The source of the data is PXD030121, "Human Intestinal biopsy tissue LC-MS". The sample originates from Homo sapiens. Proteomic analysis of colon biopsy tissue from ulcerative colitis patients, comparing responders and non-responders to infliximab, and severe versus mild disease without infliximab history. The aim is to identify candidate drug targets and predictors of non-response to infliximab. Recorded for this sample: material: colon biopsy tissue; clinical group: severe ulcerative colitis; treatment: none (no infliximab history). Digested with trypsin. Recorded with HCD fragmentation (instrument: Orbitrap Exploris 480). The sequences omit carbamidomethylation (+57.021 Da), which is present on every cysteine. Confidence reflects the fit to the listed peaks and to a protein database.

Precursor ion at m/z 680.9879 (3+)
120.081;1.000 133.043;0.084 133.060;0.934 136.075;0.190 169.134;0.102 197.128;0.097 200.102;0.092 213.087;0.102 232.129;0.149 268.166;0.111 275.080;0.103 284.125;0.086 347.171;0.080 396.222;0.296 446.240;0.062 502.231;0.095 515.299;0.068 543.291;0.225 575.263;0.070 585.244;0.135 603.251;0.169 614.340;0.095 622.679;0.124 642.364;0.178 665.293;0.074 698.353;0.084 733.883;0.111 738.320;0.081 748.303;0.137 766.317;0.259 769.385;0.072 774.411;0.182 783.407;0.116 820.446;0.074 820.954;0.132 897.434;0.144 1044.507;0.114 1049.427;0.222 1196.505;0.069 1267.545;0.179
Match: GGCASGLYPDAFAPVAQFVN
Estimated confidence: good, 90%
PTMs: only the fixed ones
Elemental formula: C92H133N23O28S
Bonds covered: 8 of 19
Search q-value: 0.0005
Observed mass: 2039.942 Da
Peptide ends: one end was not made by the enzyme
Peak assignments:
- imm(F), 120.081
- imm(C(cam)), 133.043
- y1+, 133.060
- imm(Y), 136.075
- int. PV-CO, 169.134
- int. PV, 197.128
- int. AQ, 200.102
- int. PD, 213.087
- y2+, 232.129
- int. APV, 268.166
- b3+, 275.080
- int. PDA, 284.125
- int. AQF, 347.171
- int. PVAQ, 396.222
- int. VAQF, 446.240
- int. PDAFA, 502.231
- int. PVAQF, 543.291
- a7+, 575.263
- b7-H2O+, 585.244
- b7+, 603.251
- int. PVAQFV, 642.364
- a8+, 738.320
- b8-H2O+, 748.303
- b8+, 766.317
- y7+, 774.411
- b11+, 1049.427
- b12+, 1196.505
- b13+, 1267.545